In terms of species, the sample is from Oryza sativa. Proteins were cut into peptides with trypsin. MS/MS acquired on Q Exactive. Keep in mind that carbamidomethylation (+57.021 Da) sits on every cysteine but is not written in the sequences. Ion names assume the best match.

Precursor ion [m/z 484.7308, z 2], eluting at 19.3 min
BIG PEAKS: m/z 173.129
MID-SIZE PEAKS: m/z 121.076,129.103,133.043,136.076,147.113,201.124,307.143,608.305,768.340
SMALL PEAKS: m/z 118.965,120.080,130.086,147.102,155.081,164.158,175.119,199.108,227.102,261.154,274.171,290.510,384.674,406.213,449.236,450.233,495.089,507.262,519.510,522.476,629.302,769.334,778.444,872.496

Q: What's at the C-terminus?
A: Lysine, K.

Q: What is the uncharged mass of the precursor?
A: 967.447 Da, calculated as (m/z − 1.00728) × 2.

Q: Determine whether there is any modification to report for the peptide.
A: The answer is no.

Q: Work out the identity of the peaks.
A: y1 at 147.113, y2 at 307.143, y3 at 406.213, y4 at 507.262, y5 at 608.305, y6 at 768.340, y6++ at 384.674, b2 at 201.124, y1-H2O at 129.103, y1-NH3 at 130.086, a2 at 173.129, imm(C(cam)) at 133.043

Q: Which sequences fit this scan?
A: SLCTTVCK - 99%